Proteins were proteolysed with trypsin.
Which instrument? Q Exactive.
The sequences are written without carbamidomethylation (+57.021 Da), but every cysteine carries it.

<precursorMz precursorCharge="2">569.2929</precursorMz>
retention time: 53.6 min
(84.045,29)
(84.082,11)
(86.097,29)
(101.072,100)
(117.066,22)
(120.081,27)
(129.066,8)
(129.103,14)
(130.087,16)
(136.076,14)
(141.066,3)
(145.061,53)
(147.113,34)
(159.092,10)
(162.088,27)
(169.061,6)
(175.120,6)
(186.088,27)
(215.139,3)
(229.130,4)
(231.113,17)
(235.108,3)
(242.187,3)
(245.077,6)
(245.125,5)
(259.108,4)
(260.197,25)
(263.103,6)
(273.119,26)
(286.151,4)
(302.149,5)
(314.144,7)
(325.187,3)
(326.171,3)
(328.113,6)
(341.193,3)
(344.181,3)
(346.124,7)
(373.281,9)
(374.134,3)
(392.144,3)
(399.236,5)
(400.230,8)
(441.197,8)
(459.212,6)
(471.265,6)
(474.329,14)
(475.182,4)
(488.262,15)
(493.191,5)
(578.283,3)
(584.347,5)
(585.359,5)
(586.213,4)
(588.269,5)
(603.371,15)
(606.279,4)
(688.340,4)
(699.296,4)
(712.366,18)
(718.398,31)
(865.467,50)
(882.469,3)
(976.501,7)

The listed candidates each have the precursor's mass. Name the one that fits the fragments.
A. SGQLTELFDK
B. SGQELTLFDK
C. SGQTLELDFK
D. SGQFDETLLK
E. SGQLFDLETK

D = SGQFDETLLK.

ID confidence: high, 99%
Interpreted peaks: 84.045 is E-H2O immonium; 84.082 is K-NH3 immonium; 86.097 is L/I immonium; 101.072 is Q immonium; 117.066 is a2+; 120.081 is F immonium; 129.103 is y1-H2O+; 130.087 is y1-NH3+; 145.061 is b2+; 147.113 is y1+; 186.088 is GQ internal; 215.139 is TL internal; 235.108 is FD-CO internal; 242.187 is y2-H2O+; 245.077 is DE internal; 245.125 is a3+; 260.197 is y2+; 263.103 is FD internal; 273.119 is b3+; 326.171 is ETL-H2O internal; 328.113 is DET-H2O internal; 344.181 is ETL internal; 346.124 is DET internal; 373.281 is y3+; 374.134 is FDE-H2O internal; 392.144 is FDE internal; 459.212 is DETL internal; 474.329 is y4+; 488.262 is y8-H2O++; 493.191 is FDET internal; 585.359 is y5-H2O+; 603.371 is y5+; 718.398 is y6+; 865.467 is y7+; 976.501 is y8-NH3+